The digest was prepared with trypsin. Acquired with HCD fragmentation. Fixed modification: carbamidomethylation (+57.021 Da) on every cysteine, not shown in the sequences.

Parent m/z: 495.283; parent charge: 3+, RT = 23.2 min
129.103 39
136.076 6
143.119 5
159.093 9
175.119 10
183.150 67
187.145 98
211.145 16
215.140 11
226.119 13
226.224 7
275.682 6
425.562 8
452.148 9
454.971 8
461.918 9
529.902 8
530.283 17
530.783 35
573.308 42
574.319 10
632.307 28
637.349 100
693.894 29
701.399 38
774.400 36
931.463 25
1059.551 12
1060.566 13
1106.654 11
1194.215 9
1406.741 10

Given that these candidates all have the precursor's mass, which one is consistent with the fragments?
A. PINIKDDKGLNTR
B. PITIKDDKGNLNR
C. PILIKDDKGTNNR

Option B. Ion types: b and y; matched: 4 for A, 8 for B and 4 for C.

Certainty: near certain, 99%
Peak assignments: 175.12 [y1]; 183.15 [a2]; 187.15 [internal IT-CO]; 211.15 [b2]; 215.14 [internal IT]; 530.28 [y9++]; 573.31 [y5]; 637.35 [y11++]; 693.89 [y12++]; 931.46 [y8]; 1059.55 [y9]